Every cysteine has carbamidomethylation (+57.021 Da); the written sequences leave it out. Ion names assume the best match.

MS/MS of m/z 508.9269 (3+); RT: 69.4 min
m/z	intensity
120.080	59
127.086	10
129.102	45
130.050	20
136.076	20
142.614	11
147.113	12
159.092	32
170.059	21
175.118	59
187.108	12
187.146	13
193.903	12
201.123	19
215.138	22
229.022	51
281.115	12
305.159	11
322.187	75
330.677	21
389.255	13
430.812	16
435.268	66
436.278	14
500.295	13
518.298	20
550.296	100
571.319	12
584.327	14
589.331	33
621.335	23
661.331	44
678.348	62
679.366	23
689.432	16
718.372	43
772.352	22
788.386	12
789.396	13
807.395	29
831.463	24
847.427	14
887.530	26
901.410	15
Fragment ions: y1 175.118 | y2 322.187 | y3 435.268 | y4 550.296 | y5 678.348 | y6 807.395 | b3 389.255 | b4 518.298 | b5 589.331 | b6 718.372 | b7 847.427 | y2-NH3 305.159 | y5-NH3 661.331 | y5-H2O++ 330.677 | y6-H2O 789.396 | b4-H2O 500.295 | b5-H2O 571.319 | immonium F 120.080
Best candidate: KLFEAEEQDLFR (prob. 99%)
Mass error: -2.1 ppm | Intensity explained: 57% | Backbone bonds with an ion: 9 of 11 | Protein match: EH domain-containing protein 3 (EHD3, Q9NZN3) | Protein positions: 269-280 | Protein's organism: Homo sapiens | Order not shown by the fragments: K1-F3

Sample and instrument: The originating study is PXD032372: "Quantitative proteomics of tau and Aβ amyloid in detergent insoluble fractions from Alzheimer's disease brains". The biological source of the sample is Homo sapiens. Sample details: material: frontal cortex; clinical group: Alzheimer's disease. The protein sample was treated with trypsin for digestion. The instrument was Orbitrap Eclipse, and the fragmentation method was HCD.